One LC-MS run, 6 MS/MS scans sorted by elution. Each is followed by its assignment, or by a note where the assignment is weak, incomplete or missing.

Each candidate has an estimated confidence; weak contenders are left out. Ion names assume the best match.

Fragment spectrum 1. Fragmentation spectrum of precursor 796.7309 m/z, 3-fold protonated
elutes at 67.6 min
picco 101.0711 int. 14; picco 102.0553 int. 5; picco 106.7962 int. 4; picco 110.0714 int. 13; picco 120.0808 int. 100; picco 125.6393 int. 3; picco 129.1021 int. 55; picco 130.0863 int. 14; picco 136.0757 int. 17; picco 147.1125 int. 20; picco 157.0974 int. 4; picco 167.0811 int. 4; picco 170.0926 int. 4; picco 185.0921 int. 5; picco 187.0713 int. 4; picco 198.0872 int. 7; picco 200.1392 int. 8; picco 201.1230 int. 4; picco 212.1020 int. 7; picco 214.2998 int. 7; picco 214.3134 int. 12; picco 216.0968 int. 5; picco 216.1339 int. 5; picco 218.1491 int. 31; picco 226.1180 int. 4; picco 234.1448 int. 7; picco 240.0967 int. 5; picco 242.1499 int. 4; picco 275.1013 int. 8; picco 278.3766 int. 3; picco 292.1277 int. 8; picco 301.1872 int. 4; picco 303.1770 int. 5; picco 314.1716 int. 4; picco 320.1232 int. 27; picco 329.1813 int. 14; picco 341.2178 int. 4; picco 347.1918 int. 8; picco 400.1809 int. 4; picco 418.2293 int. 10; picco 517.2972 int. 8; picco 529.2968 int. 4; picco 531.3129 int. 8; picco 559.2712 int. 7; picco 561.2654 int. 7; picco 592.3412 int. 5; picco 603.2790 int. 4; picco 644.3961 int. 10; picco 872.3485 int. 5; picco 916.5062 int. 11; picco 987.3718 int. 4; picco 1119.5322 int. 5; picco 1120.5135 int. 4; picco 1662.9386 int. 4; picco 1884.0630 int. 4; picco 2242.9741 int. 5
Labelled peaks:
* 147.1125 = y1 +K
* 218.1491 = y2 +A
* 347.1918 = y3 +E
* 418.2293 = y4 +A
* 531.3129 = y5 +I
* 644.3961 = y6 +L
* 129.1021 = y1-H2O
* 130.0863 = y1-NH3
* 200.1392 = y2-H2O
* 201.1230 = y2-NH3
* 329.1813 = y3-H2O
* 185.0921 = b2-H2O
* 314.1716 = IAE internal
* 101.0711 = immonium Q
* 102.0553 = immonium E
* 110.0714 = immonium H
* 136.0757 = immonium Y
What it could be:
#1 TTLQQDPSAHVYWESLIAEAK via the M+1 peak	0.65
#2 TTLQQ[Deamidated]DPSAHVYWESLIAEAK	0.15
#3 TTLQ[Deamidated]QDPSAHVYWESLIAEAK	0.10
A deamidated peptide is hard to tell from a heavier isotope of the unmodified one.
Measured neutral mass: 2387.171 Da (M+1 peak)

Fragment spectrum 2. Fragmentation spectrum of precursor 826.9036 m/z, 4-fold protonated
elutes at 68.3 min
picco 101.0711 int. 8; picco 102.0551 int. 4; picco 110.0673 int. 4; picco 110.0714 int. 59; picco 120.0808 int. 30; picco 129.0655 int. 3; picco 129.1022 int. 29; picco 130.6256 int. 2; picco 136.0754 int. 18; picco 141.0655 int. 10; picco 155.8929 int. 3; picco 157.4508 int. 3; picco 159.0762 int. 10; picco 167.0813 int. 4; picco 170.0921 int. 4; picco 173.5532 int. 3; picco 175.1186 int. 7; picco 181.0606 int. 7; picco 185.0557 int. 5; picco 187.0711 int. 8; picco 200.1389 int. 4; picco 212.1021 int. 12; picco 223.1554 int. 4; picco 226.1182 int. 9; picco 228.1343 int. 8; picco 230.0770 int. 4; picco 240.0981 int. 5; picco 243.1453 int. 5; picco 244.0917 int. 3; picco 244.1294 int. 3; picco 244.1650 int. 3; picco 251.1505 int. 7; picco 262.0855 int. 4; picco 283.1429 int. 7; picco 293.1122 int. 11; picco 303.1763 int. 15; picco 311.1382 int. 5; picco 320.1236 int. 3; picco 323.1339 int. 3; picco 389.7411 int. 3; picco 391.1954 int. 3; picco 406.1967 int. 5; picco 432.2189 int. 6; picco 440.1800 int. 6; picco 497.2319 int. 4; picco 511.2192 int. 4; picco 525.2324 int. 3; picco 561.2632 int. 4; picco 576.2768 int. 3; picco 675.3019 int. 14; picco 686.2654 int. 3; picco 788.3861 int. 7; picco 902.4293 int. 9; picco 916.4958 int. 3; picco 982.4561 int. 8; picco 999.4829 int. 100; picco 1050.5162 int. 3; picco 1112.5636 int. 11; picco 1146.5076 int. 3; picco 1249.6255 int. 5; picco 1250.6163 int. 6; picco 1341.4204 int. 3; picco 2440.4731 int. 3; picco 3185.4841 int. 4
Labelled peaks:
* 175.1186 = y1 +R
* 303.1763 = y2 +Q
* 432.2189 = y3 +E
* 561.2632 = y4 +E
* 675.3019 = y5 +N
* 788.3861 = y6 +L
* 902.4293 = y7 +N
* 999.4829 = y8 +P
* 1112.5636 = y9 +L
* 1249.6255 = y10 +H
* 1050.5162 = y17^2
* 187.0711 = b2 +AD
* 576.2768 = b5 +NKF
* 982.4561 = y8-NH3
* 159.0762 = a2
* 200.1389 = NL-CO internal
* 212.1021 = PN internal
* 223.1554 = LH-CO internal
* 228.1343 = NL internal
* 230.0770 = DN internal
* 243.1453 = NK internal
* 244.0917 = NE internal
* 244.1294 = N[Deamidated]K internal
* 251.1505 = LH internal
* 283.1429 = FY-CO internal
* 293.1122 = YE internal
* 311.1382 = FY internal
* 391.1954 = KFN[Deamidated] internal
* 406.1967 = YEI internal
* 440.1800 = FYE internal
* 511.2192 = AFYE internal
* 101.0711 = immonium Q
* 102.0551 = immonium E
* 110.0714 = immonium H
* 120.0808 = immonium F
* 136.0754 = immonium Y
What it could be:
#1 ADNKFN[Deamidated]KEQQNAFYEILHLPNLNEEQR via the M+1 peak	0.50
#2 ADNKFNKEQ[Deamidated]QNAFYEILHLPNLNEEQR via the M+1 peak	0.15
#3 ADNKFN[Deamidated]KEQQ[Deamidated]NAFYEILHLPNLNEEQR	0.05
#4 ADNKFN[Deamidated]KEQ[Deamidated]QNAFYEILHLPNLNEEQR	0.05
Measured neutral mass: 3303.585 Da (M+1 peak)

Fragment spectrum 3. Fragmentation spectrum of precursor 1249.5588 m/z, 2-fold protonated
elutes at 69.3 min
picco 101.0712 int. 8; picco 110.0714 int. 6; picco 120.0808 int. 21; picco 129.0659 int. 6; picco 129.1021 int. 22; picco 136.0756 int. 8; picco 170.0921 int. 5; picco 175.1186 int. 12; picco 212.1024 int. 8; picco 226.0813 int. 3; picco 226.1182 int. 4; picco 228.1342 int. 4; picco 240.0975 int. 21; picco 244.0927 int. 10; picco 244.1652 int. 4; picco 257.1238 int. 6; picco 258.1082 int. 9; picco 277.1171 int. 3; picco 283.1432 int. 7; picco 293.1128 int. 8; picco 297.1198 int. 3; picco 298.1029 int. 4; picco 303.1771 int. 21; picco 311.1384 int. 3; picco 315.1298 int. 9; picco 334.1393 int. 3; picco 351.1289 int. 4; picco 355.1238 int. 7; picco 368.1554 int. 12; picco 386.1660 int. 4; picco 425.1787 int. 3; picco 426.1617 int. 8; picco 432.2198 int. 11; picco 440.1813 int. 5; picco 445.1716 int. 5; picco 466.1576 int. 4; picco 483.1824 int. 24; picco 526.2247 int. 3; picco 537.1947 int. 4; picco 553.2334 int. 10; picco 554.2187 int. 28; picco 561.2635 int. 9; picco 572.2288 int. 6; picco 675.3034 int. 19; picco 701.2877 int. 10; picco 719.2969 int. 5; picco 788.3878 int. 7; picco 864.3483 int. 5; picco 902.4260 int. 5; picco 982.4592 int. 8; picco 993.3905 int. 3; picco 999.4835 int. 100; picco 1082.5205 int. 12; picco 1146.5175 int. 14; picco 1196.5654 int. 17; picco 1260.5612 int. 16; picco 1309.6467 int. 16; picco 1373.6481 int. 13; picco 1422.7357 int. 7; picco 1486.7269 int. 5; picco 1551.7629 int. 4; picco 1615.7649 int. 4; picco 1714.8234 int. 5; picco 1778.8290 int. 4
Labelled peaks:
* 175.1186 = y1 +R
* 303.1771 = y2 +Q
* 432.2198 = y3 +E
* 561.2635 = y4 +E
* 675.3034 = y5 +N
* 788.3878 = y6 +L
* 902.4260 = y7 +N
* 999.4835 = y8 +P
* 1146.5175 = y9 +M[Oxidation]
* 1260.5612 = y10 +N
* 1373.6481 = y11 +L
* 1486.7269 = y12 +I
* 1615.7649 = y13 +E
* 1778.8290 = y14 +Y
* 258.1082 = b2 +EQ
* 386.1660 = b3 +Q
* 572.2288 = b5 +N[Deamidated]A
* 719.2969 = b6 +F
* 982.4592 = y8-NH3
* 1082.5205 = y9-CH4SO
* 1196.5654 = y10-CH4SO
* 1309.6467 = y11-CH4SO
* 1422.7357 = y12-CH4SO
* 1551.7629 = y13-CH4SO
* 240.0975 = b2-H2O
* 368.1554 = b3-H2O
* 483.1824 = b4-H2O
* 554.2187 = b5-H2O
* 701.2877 = b6-H2O
* 864.3483 = b7-H2O
* 993.3905 = b8-H2O
* 212.1024 = PN internal
* 228.1342 = LN internal
* 244.0927 = QN[Deamidated] internal
* 257.1238 = QQ internal
* 283.1432 = FY-CO internal
* 293.1128 = YE internal
* 311.1384 = FY internal
* 315.1298 = QN[Deamidated]A internal
* 334.1393 = N[Deamidated]AF internal
* 440.1813 = FYE internal
* 101.0712 = immonium Q
* 120.0808 = immonium F
* 136.0756 = immonium Y
What it could be:
#1 EQQN[Deamidated]AFYEILNM[Oxidation]PNLNEEQR via the M+1 peak	0.90
PTMs: deamidation on N4 and oxidation on M12; Explained intensity: 82%; Taxon: Staphylococcus aureus; Measured neutral mass: 2497.103 Da (M+1 peak)

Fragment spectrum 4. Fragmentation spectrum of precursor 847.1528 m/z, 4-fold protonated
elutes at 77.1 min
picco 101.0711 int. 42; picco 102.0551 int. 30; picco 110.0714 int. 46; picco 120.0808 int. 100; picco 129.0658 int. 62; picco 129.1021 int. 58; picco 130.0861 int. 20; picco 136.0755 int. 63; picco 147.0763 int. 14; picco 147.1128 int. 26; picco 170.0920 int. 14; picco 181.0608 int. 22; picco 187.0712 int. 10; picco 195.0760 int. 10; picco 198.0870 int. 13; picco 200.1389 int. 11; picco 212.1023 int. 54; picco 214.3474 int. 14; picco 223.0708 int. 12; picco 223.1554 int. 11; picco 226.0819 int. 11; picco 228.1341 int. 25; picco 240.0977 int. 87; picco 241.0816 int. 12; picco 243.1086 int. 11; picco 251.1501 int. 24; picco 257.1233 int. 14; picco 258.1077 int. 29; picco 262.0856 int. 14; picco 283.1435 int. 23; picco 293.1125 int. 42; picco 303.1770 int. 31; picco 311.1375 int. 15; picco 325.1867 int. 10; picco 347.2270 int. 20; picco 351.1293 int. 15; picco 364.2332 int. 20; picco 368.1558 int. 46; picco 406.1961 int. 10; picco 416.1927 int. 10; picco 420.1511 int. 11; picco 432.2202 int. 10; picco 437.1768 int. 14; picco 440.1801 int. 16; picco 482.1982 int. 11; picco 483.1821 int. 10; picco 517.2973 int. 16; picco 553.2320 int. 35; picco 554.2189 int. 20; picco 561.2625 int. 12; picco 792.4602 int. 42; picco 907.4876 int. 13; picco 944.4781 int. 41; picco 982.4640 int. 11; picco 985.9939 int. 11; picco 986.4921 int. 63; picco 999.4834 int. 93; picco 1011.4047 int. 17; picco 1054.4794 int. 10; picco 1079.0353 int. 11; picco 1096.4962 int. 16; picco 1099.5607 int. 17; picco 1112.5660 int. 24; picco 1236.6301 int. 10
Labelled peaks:
* 147.1128 = y1 +K
* 347.2270 = y3 +SL
* 792.4602 = y7
* 907.4876 = y8 +N[Deamidated]
* 944.4781 = y16^2
* 258.1077 = b2 +EQ
* 129.1021 = y1-H2O
* 130.0861 = y1-NH3
* 240.0977 = b2-H2O
* 241.0816 = b2-NH3
* 368.1558 = b3-H2O
* 482.1982 = b4-H2O
* 483.1821 = b4-NH3
* 553.2320 = b5-H2O
* 554.2189 = b5-NH3
* 102.0551 = a1
* 325.1867 = PNL internal
* 406.1961 = YEI internal
* 440.1801 = FYE internal
* 101.0711 = immonium Q
* 120.0808 = immonium F
* 136.0755 = immonium Y
What it could be:
#1 EQQNAFYEILN[Deamidated]M[Oxidation]PNLNEEQRN[Deamidated]GFIQSLK	0.20
#2 EQQN[Deamidated]AFYEILNM[Oxidation]PNLNEEQRN[Deamidated]GFIQSLK	0.15
#3 EQQNAFYEILNM[Oxidation]PNLNEEQRN[Deamidated]GFIQSLK via the M+1 peak	0.10
Measured neutral mass: 3384.582 Da

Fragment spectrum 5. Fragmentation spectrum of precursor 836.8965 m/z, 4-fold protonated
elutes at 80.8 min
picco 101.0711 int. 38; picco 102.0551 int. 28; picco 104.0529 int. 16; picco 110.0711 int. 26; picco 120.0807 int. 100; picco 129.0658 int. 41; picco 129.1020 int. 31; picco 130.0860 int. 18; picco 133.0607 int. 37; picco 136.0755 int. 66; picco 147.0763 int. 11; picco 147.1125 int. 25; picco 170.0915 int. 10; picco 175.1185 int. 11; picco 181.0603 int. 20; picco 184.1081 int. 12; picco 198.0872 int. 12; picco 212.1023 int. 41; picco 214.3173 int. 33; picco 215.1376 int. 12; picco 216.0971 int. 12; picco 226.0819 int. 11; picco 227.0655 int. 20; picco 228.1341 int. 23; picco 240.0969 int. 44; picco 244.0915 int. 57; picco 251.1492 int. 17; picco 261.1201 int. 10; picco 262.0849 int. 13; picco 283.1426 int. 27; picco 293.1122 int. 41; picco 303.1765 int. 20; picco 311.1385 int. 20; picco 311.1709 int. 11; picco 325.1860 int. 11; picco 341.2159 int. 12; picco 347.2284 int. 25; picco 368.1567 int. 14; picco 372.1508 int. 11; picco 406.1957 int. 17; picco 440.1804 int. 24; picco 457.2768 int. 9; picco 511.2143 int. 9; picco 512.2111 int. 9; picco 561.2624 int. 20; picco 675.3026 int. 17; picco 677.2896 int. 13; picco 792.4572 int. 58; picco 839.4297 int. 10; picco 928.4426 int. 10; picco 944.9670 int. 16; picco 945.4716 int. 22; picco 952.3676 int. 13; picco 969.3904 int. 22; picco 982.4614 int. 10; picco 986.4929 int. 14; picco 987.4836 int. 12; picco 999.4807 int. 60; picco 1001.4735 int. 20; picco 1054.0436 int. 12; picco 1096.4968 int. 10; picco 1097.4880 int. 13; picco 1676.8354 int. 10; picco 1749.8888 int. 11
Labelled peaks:
* 147.1125 = y1 +K
* 347.2284 = y3 +SL
* 792.4572 = y7
* 839.4297 = y14^2
* 944.9670 = y16^2 +PN
* 244.0915 = b2 +DQ
* 372.1508 = b3 +Q
* 677.2896 = b6 +SAF
* 969.3904 = b8 +YE
* 129.1020 = y1-H2O
* 130.0860 = y1-NH3
* 457.2768 = y4-H2O
* 226.0819 = b2-H2O
* 227.0655 = b2-NH3
* 512.2111 = b5-H2O
* 952.3676 = b8-NH3
* 216.0971 = a2
* 325.1860 = PNL internal
* 341.2159 = ILN internal
* 406.1957 = YEI internal
* 440.1804 = FYE internal
* 511.2143 = AFYE internal
* 101.0711 = immonium Q
* 102.0551 = immonium E
* 104.0529 = immonium M
* 120.0807 = immonium F
* 136.0755 = immonium Y
* 945.4716 = y16^2 13C
What it could be:
#1 DQQSAFYEILNM[Oxidation]PNLN[Deamidated]EEQRN[Deamidated]GFIQSLK	0.50
#2 DQQSAFYEILNM[Oxidation]PNLNEEQ[Deamidated]RN[Deamidated]GFIQSLK	0.20
#3 DQQSAFYEILNM[Oxidation]PN[Deamidated]LNEEQRN[Deamidated]GFIQSLK	0.10
These differ only in where the modification sits.
Taxon: Staphylococcus aureus; Measured neutral mass: 3343.557 Da

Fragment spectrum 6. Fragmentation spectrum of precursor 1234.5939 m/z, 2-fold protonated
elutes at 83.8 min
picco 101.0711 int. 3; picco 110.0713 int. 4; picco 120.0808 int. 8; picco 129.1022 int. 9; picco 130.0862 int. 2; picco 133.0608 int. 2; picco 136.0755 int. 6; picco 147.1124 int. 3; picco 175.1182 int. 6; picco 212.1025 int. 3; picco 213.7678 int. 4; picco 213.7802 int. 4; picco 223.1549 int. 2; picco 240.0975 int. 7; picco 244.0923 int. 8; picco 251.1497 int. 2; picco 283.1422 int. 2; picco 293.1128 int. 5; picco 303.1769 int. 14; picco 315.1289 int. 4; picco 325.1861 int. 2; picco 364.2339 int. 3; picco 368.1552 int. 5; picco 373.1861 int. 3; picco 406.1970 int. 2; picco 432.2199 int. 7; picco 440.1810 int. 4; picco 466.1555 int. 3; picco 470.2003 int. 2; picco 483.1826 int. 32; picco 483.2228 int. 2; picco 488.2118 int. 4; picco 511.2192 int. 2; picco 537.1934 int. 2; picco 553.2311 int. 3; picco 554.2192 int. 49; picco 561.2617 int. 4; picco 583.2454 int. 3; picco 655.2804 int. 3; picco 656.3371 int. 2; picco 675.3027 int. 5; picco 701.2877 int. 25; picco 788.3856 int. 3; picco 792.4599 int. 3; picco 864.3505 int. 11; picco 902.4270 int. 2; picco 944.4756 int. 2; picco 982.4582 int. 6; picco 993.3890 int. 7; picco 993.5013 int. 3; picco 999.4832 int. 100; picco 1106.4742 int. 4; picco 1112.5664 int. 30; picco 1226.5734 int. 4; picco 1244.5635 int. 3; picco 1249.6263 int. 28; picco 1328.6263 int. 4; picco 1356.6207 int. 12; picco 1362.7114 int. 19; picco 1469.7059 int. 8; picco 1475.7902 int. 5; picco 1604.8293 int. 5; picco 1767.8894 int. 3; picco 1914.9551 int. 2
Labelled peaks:
* 175.1182 = y1 +R
* 303.1769 = y2 +Q
* 432.2199 = y3 +E
* 561.2617 = y4 +E
* 675.3027 = y5 +N
* 788.3856 = y6 +L
* 902.4270 = y7 +N
* 999.4832 = y8 +P
* 1112.5664 = y9 +L
* 1249.6263 = y10 +H
* 1362.7114 = y11 +L
* 1475.7902 = y12 +I
* 1604.8293 = y13 +E
* 1767.8894 = y14 +Y
* 1914.9551 = y15 +F
* 993.5013 = y16^2 +A
* 483.1826 = b4
* 554.2192 = b5 +A
* 701.2877 = b6 +F
* 864.3505 = b7 +Y
* 993.3890 = b8 +E
* 1106.4742 = b9 +I
* 1356.6207 = b11 +LH
* 1469.7059 = b12 +L
* 982.4582 = y8-NH3
* 240.0975 = b2-H2O
* 368.1552 = b3-H2O
* 466.1555 = b4-NH3
* 537.1934 = b5-NH3
* 1328.6263 = a11
* 212.1025 = PN internal
* 223.1549 = LH-CO internal
* 244.0923 = NE internal
* 251.1497 = LH internal
* 293.1128 = YE internal
* 325.1861 = LPN internal
* 364.2339 = ILH internal
* 406.1970 = YEI internal
* 440.1810 = FYE internal
* 511.2192 = AFYE internal
* 101.0711 = immonium Q
* 110.0713 = immonium H
* 120.0808 = immonium F
* 136.0755 = immonium Y
What it could be:
#1 EQQN[Ammonia-loss]AFYEILHLPNLNEEQR	0.75
Measured neutral mass: 2467.173 Da

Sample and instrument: Derived from Mus musculus. Experimental condition: strain: Fh1fl/fl cell line; material: cells; genotype: wild type (Fh1 floxed); treatment: normal IgG pull-down; time: 48 hours culture; extract: RIME immunoprecipitation, on-bead tryptic digest. Cleaved with trypsin. Fragmentation: HCD; instrument: Q Exactive HF.